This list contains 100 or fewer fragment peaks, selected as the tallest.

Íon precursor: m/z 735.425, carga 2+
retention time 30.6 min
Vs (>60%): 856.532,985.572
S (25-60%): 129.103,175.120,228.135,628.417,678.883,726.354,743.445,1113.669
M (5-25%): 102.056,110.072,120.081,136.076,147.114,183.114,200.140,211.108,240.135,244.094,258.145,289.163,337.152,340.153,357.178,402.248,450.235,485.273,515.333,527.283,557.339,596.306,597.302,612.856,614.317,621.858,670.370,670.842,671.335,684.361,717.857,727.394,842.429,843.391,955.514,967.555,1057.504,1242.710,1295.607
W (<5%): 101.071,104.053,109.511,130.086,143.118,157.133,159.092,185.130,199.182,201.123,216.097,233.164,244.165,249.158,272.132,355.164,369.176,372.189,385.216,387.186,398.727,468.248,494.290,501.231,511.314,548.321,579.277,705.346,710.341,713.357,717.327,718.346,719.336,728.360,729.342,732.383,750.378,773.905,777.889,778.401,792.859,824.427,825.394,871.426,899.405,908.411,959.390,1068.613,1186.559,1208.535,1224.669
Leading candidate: LNEKELDIILNR - very high, 99%
Mods: none; Chemical formula: C64H112N18O21; Theoretical neutral mass: 1468.8249 Da; Matched intensity: 62%; Protein: Histidinol dehydrogenase (hisD, P60862); Protein's organism: Methanococcus maripaludis; Neutral mass: 1468.835 Da
Peak labels: 175.120 = y1, 289.163 = y2, 402.248 = y3, 515.333 = y4, 628.417 = y5, 743.445 = y6, 856.532 = y7, 985.572 = y8, 1113.669 = y9, 557.339 = y9++, 1242.710 = y10, 621.858 = y10++, 678.883 = y11++, 228.135 = b2, 357.178 = b3, 485.273 = b4, 614.317 = b5, 842.429 = b7, 955.514 = b8, 967.555 = y8-H2O, 612.856 = y10-H2O++, 670.370 = y11-NH3++, 211.108 = b2-NH3, 340.153 = b3-NH3, 468.248 = b4-NH3, 596.306 = b5-H2O, 825.394 = b7-NH3, 200.140 = a2, 216.097 = int NE-CO, 240.135 = int EK-H2O, 244.094 = int NE, 258.145 = int EK, 369.176 = int EKE-H2O, 372.189 = int NEK, 387.186 = int EKE, 501.231 = int NEKE, 102.056 = imm E

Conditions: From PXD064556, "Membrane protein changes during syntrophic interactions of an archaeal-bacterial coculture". Species in the dataset: Nitratidesulfovibrio vulgaris str. Hildenborough and Methanococcus maripaludis S2. Conditions of this sample: material: whole cells; medium: CCMA medium, anaerobic, 37 °C; time: stationary phase. Digestion of the proteins employed trypsin. The instrument in this experiment was Orbitrap Exploris 480; ions were fragmented by HCD.